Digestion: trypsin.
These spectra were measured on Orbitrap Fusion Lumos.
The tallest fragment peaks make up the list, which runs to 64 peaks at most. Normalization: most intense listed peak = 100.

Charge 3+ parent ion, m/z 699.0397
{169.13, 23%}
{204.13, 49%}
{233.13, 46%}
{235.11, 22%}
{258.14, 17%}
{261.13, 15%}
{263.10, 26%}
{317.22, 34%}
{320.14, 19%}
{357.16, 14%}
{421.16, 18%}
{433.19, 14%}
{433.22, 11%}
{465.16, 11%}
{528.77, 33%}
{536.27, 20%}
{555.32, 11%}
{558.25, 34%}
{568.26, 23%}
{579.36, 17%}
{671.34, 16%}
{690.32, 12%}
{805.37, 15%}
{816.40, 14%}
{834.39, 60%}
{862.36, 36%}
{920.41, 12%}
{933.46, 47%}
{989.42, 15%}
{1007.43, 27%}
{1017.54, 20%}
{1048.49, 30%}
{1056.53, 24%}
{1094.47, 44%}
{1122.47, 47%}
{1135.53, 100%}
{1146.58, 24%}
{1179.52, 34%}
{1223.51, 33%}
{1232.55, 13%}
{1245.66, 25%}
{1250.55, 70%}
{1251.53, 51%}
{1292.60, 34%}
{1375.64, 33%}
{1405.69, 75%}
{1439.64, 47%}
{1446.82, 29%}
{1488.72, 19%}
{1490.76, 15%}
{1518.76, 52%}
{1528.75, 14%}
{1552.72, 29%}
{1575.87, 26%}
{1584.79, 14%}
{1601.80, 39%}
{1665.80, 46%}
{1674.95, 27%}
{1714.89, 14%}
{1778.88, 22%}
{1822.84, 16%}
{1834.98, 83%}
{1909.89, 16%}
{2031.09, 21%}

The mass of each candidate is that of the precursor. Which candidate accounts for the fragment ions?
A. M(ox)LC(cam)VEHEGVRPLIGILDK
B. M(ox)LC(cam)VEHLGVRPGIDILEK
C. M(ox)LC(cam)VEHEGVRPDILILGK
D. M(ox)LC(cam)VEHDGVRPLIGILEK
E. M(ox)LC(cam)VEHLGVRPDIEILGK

Answer: C

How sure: 0.99
Peaks accounted for: {"204.13": "y2", "317.22": "y3", "1446.82": "y13", "1575.87": "y14", "1674.95": "y15", "1834.98": "y16", "261.13": "b2", "421.16": "b3", "1439.64": "b12", "1552.72": "b13", "1665.80": "b14", "1778.88": "b15", "357.16": "b3-CH4SO", "1375.64": "b12-CH4SO", "1488.72": "b13-CH4SO", "1601.80": "b14-CH4SO", "1714.89": "b15-CH4SO", "233.13": "a2"}